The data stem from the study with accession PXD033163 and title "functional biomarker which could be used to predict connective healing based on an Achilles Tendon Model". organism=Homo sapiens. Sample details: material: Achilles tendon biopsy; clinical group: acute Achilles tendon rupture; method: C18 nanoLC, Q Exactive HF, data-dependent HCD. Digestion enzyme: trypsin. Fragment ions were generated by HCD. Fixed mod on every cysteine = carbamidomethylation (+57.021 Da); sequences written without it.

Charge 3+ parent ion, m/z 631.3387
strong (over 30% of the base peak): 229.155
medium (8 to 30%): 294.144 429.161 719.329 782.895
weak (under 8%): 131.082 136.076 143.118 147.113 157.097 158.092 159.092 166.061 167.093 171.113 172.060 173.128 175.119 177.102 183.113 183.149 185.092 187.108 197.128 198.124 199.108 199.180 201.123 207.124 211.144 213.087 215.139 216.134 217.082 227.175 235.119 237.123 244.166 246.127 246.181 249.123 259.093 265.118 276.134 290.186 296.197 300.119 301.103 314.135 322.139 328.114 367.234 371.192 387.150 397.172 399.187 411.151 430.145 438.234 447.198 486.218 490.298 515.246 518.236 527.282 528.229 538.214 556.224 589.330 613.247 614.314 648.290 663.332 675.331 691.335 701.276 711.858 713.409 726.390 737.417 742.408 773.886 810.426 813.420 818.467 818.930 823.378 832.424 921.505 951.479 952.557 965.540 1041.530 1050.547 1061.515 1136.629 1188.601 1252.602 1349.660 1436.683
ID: KSPSDVKPLPSPDTDVPL
P(correct): 0.99
Lower-ranked matches: none in contention
Monoisotopic mass: 1890.9939 Da
Precursor error: +0.2 ppm
Bond coverage: 8 of 17
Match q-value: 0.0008
Species: Homo sapiens
Observed mass: 1890.994 Da
Identified fragments: b3++ = 157.097; b2-H2O+ = 198.124; b2-NH3+ = 199.108; y2-H2O+ = 211.144; b2+ = 216.134; y2+ = 229.155; b5-H2O++ = 249.123; int. PSD = 300.119; int. PDT = 314.135; int. SPSD = 387.150; int. PSPD = 397.172; int. PSDV = 399.187; int. PDTD = 429.161; b5+ = 515.246; y15+++ = 527.282; int. PDTDV = 528.229; int. PSPDTD = 613.247; b6+ = 614.314; b7+ = 742.408; b15-H2O++ = 773.886; b15++ = 782.895; b16++ = 832.424; b11+ = 1136.629